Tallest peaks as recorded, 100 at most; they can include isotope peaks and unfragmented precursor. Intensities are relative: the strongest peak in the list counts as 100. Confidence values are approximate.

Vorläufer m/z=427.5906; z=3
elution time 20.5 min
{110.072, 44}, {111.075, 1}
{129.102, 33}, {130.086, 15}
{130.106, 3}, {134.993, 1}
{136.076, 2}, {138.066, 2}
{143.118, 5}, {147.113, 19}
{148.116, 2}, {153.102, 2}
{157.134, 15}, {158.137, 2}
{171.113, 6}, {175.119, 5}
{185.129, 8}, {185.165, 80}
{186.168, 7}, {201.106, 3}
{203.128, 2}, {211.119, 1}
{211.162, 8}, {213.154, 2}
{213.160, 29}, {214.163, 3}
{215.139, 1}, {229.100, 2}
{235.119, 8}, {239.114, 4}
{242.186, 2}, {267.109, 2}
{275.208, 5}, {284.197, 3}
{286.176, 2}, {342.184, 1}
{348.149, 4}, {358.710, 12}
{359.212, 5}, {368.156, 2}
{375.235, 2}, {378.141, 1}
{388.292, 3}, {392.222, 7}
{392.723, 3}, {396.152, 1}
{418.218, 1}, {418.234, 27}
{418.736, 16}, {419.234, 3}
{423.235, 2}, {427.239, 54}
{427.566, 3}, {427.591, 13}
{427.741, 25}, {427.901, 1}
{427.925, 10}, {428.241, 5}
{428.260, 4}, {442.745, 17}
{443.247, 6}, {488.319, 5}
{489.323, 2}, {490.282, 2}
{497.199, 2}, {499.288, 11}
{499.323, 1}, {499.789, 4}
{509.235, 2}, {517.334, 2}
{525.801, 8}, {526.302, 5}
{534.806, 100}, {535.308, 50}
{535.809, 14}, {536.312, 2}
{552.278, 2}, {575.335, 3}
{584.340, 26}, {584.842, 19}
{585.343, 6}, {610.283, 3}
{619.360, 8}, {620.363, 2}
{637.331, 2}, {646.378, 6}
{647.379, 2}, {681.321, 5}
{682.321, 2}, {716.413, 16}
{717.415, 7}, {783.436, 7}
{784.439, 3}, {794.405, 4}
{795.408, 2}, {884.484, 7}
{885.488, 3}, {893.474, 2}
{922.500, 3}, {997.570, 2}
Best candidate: IVALTHEELKK (confidence 99%)
Modified residues: none | Elemental formula: C58H101N15O17 | Monoisotopic mass: 1279.7500 Da | Intensity explained: 71% | Backbone bonds with an ion: 10 of 10 | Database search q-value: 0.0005 | Protein: Methionine aminopeptidase 1 (map, P19994) | Location: 19-29 | Protein's organism: Bacillus subtilis | Measured neutral mass: 1279.750 Da
What each peak is: 110.072 H immonium, 111.075 H immonium iso1, 129.102 y1-H2O, 130.086 y1-NH3, 130.106 y1-H2O iso1, 143.118 int VA-CO, 147.113 y1, 148.116 y1 iso1, 157.134 int AL-CO, 158.137 int AL-CO iso1, 171.113 int VA, 185.129 int AL, 185.165 a2, 186.168 a2 iso1, 211.119 int TH-CO, 213.160 b2, 214.163 b2 iso1, 215.139 int LT, 239.114 int TH, 242.186 int LK, 267.109 int HE, 275.208 y2, 284.197 b3, 286.176 int ALT, 368.156 int THE, 378.141 int HEE-H2O, 388.292 y3, 392.222 y6^2+, 392.723 y6^2+ iso1, 396.152 int HEE, 423.235 int ALTH, 427.591 p^3+, 427.925 p^3+ iso1, 428.260 p^3+ iso2, 442.745 y7^2+, 443.247 y7^2+ iso1, 490.282 y8-H2O^2+, 497.199 int THEE, 499.288 y8^2+, 499.323 y4-H2O, 499.789 y8^2+ iso1, 509.235 int HEEL, 517.334 y4, 525.801 y9-H2O^2+, 526.302 y9-H2O^2+ iso1, 534.806 y9^2+, 535.308 y9^2+ iso1, 535.809 y9^2+ iso2, 536.312 y9^2+ iso3, 575.335 y10-H2O^2+, 584.340 y10^2+, 584.842 y10^2+ iso1, 585.343 y10^2+ iso2, 646.378 y5, 647.379 y5 iso1, 783.436 y6, 784.439 y6 iso1, 884.484 y7, 885.488 y7 iso1, 893.474 b8, 997.570 y8

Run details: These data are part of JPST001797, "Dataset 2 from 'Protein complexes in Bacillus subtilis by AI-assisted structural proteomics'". Material from Bacillus subtilis subsp. subtilis str. 168 was analysed. Conditions of this sample: strain: 168; material: cell debris (insoluble fraction); treatment: in-cell crosslinking with DSSO; fraction: SCX 14. Peptides were produced with trypsin as the protease. The instrument in this experiment was Q Exactive HF.